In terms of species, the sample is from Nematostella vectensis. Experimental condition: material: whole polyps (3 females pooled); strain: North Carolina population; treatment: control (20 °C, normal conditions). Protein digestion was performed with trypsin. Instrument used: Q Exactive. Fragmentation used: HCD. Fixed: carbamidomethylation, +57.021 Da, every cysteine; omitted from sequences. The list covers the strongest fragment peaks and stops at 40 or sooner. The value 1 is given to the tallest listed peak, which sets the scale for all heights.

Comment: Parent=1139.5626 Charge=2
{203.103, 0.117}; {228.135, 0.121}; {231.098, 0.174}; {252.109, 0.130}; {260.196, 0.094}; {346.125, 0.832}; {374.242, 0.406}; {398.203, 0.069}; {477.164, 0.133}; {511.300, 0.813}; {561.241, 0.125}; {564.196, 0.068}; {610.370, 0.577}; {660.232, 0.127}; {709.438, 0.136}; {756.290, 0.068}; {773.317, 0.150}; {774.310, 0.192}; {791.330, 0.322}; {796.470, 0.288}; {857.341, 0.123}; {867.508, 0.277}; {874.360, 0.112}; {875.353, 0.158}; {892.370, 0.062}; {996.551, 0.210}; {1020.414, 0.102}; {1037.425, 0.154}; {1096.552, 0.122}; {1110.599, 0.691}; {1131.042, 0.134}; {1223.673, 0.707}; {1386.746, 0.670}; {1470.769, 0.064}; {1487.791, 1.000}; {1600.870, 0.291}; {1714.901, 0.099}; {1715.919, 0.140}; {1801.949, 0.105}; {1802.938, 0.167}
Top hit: TEDMSNLTYLNEASVVHNLK
How sure: very strong
Modifications: none
Elemental formula: C97H156N26O35S
Calculated monoisotopic mass: 2277.0947 Da
Matched intensity: 94%
Cleavages seen: 17 of 19
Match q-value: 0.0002
Order taken from the database: T1-E2, L19-K20
What each peak is: 203.103 -> a2 | 228.135 -> int NL | 231.098 -> b2 | 252.109 -> int HN | 260.196 -> y2 | 346.125 -> b3 | 374.242 -> y3 | 477.164 -> b4 | 511.300 -> y4 | 564.196 -> b5 | 610.370 -> y5 | 660.232 -> b6-H2O | 709.438 -> y6 | 773.317 -> b7-H2O | 774.310 -> b7-NH3 | 791.330 -> b7 | 796.470 -> y7 | 867.508 -> y8 | 874.360 -> b8-H2O | 875.353 -> b8-NH3 | 892.370 -> b8 | 996.551 -> y9 | 1037.425 -> b9-H2O | 1110.599 -> y10 | 1131.042 -> precursor-NH3++ | 1223.673 -> y11 | 1386.746 -> y12 | 1470.769 -> y13-NH3 | 1487.791 -> y13 | 1600.870 -> y14 | 1714.901 -> y15 | 1715.919 -> y15 isotope | 1801.949 -> y16 | 1802.938 -> y16 isotope